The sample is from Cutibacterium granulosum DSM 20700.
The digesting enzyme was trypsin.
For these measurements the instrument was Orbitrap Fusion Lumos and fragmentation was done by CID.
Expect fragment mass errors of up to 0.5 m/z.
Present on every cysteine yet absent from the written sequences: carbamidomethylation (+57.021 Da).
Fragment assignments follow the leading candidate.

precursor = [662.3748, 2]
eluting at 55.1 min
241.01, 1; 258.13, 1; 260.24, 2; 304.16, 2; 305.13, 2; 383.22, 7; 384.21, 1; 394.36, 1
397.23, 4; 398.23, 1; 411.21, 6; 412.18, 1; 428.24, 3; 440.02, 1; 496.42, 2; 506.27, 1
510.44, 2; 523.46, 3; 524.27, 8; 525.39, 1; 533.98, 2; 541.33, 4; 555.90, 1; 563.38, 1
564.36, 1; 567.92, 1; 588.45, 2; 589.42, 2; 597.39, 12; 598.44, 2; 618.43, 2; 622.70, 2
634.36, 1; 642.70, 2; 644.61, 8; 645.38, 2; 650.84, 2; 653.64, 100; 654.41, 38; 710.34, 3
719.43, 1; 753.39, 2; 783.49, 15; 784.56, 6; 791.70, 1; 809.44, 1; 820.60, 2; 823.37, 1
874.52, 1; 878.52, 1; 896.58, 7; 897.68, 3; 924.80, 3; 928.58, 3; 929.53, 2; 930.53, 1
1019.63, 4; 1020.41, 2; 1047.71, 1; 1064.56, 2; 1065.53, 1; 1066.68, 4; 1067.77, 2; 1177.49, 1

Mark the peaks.
260.24,y2+
397.23,y3+
597.39,y5+
783.49,y6+
896.58,y7+
1066.68,y9+
533.98,y9++
428.24,b4+
541.33,b5+
1064.56,b9+
383.22,y6-H2O++
411.21,b4-NH3+
523.46,b5-H2O+
524.27,b5-NH3+
710.34,b6-NH3+
653.64,precursor-H2O++
398.23,y3+ 13C
412.18,b4-NH3+ 13C
525.39,b5-NH3+ 13C
784.56,y6+ 13C
897.68,y7+ 13C
1065.53,b9+ 13C
1067.77,y9+ 13C

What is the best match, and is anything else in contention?
QEGLLWSLHLK (confident)

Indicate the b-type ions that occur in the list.
b4, b5 and b9.

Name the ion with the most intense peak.
m/z 653.64 is assigned as precursor-H2O++, that is, the whole peptide after loss of water.

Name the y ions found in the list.
y2, y3, y5, y6, y7 and y9.